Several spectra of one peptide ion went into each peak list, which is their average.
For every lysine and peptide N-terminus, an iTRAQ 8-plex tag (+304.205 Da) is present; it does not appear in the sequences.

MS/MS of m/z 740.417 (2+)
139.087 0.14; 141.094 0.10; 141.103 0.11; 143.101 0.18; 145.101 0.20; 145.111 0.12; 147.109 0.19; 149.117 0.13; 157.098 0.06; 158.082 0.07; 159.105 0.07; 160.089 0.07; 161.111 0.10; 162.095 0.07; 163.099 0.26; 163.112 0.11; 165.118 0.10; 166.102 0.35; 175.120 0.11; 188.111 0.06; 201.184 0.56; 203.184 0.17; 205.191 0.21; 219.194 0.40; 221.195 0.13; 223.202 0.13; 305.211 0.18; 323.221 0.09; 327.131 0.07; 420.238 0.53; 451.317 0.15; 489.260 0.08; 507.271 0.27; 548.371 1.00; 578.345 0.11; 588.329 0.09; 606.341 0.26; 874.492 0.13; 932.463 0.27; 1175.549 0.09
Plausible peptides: {"N[Deamidated]SVPNDPK": "99%"}
Mods: deamidation on N1; Formula: C50[13C]14H106N16[15N]2O21; Calculated monoisotopic mass: 1478.8190 Da; Intensity explained: 42%
Peak annotations: tag ion (305.211); int. PND (327.131); b1 (420.238); y1 (451.317); b2-H2O (489.260); b2 (507.271); y2 (548.371); a3 (578.345); b3-H2O (588.329); b3 (606.341); y5 (874.492); b6 (932.463)

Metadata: The origin of the sample is Escherichia coli. Acquired with HCD fragmentation.